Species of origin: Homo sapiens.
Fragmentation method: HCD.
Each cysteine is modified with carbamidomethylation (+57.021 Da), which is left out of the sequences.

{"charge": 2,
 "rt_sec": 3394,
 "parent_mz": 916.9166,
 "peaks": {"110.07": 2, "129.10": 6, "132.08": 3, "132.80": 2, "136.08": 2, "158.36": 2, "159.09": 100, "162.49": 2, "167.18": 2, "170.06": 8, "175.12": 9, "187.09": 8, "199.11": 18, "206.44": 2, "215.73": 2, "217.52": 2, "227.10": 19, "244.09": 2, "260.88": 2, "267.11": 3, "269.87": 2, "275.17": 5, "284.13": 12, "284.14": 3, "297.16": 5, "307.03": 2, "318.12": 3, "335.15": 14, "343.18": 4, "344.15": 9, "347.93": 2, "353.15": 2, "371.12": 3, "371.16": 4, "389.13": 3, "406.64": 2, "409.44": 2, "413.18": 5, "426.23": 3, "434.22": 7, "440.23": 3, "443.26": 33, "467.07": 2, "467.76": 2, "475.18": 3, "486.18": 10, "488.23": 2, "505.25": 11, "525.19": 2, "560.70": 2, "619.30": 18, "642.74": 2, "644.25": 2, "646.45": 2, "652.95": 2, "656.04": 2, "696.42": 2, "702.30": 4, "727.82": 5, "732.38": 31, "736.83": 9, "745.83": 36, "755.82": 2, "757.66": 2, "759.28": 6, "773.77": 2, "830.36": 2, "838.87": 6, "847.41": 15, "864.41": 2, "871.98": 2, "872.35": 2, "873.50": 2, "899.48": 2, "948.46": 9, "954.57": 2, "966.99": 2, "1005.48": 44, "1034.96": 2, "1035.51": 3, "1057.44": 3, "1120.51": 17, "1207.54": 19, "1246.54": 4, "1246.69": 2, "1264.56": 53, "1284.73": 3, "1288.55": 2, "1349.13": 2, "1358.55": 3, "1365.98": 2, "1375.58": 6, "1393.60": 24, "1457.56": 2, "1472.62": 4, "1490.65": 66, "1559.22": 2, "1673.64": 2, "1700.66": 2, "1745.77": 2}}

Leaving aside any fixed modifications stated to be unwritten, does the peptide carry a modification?
No modification to report.

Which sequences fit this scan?
GVWPEGSDGTDINAVCR
Estimated probability: 0.99
Runners-up: nothing close

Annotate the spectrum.
y1 (175.12), y2 (335.15), y3 (434.22), y4 (505.25), y5 (619.30), y6 (732.38), y7 (847.41), y8 (948.46), y9 (1005.48), y10 (1120.51), y11 (1207.54), y12 (1264.56), y13 (1393.60), y14 (1490.65), y14 2+ (745.83), y15 2+ (838.87), b3 (343.18), b4 (440.23), y2-NH3 (318.12), y4-NH3 (488.23), y14-H2O 2+ (736.83), y15-NH3 2+ (830.36), a2 (129.10), int(PE-CO) (199.11), int(PE) (227.10), int(PEG) (284.13), int(WP) (284.14), int(PEGS) (371.16), int(EGSD) (389.13), int(WPE) (413.18), int(PEGSD) (486.18), imm W (159.09)

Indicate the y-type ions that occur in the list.
y1, y2, y3, y4, y5, y6, y7, y8, y9, y10, y11, y12, y13, y14 and y15.